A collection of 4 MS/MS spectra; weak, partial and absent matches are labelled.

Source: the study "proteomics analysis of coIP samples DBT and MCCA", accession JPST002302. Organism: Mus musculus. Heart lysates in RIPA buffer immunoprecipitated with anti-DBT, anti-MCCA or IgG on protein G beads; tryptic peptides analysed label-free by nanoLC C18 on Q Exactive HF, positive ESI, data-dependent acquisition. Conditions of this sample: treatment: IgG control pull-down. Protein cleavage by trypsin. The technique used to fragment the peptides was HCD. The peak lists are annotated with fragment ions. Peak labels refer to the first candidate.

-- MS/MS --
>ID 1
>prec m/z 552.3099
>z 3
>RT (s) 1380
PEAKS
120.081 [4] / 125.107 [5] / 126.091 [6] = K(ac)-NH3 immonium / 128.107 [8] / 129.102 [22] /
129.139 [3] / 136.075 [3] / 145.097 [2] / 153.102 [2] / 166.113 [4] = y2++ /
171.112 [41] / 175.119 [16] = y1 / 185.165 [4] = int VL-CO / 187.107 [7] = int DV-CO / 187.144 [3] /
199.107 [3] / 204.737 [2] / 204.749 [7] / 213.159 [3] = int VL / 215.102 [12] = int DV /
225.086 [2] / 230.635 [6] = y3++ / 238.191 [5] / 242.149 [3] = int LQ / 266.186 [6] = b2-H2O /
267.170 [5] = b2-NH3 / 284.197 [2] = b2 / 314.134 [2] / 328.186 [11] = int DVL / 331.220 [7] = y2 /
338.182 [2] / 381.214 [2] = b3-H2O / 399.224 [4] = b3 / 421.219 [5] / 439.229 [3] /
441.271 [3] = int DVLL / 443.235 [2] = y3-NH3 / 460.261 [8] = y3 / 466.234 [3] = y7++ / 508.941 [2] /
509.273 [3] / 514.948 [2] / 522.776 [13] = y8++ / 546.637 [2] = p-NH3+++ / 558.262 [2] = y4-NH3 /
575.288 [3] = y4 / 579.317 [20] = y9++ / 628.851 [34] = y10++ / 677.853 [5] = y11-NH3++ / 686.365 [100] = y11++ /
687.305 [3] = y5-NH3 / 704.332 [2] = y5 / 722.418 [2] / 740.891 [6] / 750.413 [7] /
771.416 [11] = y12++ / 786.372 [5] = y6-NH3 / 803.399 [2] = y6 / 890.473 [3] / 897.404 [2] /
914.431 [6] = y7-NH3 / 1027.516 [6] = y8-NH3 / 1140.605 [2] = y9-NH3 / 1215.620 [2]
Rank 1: LK(ac)DVLLQVEDERR
Match confidence: likely
Not ruled out: (ac)-LKDVLLQVEDERR - unlikely
Too few site-determining ions to place the modification firmly.
Precursor neutral mass: 1653.908 Da

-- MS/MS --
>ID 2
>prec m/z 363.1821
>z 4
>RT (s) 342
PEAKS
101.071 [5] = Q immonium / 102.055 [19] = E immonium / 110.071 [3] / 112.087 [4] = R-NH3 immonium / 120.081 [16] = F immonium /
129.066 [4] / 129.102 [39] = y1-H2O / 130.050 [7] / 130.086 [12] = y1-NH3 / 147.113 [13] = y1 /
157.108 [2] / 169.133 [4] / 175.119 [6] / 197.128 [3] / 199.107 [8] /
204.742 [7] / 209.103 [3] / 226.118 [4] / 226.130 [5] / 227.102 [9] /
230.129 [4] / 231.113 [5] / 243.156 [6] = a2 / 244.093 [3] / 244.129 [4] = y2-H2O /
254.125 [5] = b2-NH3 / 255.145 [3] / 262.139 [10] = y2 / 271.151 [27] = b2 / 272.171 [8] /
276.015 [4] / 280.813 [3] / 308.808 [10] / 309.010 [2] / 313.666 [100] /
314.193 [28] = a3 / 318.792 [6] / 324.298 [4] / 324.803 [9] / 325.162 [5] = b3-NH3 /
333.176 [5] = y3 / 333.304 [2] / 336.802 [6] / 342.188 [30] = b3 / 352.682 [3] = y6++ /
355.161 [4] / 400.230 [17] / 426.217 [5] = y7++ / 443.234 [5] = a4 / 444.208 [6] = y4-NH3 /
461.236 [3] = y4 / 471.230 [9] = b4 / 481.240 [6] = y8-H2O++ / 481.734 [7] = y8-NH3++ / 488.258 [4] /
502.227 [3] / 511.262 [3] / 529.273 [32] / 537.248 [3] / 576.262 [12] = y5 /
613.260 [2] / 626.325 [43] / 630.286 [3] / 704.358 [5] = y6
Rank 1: RNAEQFKDQADK
Match confidence: confident
Precursor neutral mass: 1448.699 Da; Stretches of unproven order: R1-N2

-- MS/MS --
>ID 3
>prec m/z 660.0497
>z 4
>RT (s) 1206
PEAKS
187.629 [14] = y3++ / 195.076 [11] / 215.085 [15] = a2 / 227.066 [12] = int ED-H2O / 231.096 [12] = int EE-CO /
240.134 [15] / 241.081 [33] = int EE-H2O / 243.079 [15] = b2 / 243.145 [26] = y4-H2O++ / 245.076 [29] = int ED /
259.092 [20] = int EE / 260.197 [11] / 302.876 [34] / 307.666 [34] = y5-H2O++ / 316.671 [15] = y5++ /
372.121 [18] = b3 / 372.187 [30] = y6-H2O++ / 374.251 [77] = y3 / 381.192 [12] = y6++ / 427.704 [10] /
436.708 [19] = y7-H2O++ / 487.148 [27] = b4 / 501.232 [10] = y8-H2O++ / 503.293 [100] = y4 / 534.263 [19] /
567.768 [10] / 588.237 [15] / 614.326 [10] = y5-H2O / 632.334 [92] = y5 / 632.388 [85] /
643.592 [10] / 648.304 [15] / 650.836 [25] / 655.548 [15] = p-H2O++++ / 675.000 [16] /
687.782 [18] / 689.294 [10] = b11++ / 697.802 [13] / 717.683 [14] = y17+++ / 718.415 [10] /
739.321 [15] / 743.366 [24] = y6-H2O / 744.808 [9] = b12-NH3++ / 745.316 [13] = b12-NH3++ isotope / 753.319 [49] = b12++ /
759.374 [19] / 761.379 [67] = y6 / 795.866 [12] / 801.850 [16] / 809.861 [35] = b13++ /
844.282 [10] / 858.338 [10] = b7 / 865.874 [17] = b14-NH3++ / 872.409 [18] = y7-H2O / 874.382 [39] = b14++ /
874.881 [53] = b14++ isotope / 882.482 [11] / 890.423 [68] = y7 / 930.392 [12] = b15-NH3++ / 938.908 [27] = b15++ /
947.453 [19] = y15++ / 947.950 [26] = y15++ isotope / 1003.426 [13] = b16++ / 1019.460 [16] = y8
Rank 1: (pyro)-QMEDEKNSFREQLEEEEEAKR
Match confidence: confident
Precursor neutral mass: 2636.170 Da; Stretches of unproven order: Q1-M2, E5-K6, S8-E11, A19-R21

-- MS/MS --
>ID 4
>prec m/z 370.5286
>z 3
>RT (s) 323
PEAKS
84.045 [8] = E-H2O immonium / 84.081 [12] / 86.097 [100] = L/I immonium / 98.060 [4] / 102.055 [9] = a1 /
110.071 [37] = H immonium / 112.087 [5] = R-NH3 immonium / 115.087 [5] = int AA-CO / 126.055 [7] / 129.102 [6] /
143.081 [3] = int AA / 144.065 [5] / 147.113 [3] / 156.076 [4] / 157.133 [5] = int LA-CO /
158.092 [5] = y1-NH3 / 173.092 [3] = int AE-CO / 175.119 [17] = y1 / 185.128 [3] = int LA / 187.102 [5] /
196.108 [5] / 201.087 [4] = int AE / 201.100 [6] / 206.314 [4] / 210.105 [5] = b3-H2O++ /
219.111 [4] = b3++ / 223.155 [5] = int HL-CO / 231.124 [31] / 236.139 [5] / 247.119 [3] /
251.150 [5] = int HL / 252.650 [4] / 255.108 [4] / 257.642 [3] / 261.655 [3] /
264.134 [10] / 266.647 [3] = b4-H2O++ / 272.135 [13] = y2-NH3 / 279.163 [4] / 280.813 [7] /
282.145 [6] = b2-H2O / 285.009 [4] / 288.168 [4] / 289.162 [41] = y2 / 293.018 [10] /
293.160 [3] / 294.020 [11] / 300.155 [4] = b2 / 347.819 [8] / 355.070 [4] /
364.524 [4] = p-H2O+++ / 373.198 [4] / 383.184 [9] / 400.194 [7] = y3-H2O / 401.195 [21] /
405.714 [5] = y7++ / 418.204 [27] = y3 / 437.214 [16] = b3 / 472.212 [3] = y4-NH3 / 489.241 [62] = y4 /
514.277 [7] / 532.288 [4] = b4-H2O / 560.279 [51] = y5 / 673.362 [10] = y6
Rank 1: EK(ac)HLAAENR
Match confidence: likely
Not ruled out: (ac)-EKHLAAENR - unlikely
Too few site-determining ions to place the modification firmly.
Precursor neutral mass: 1108.564 Da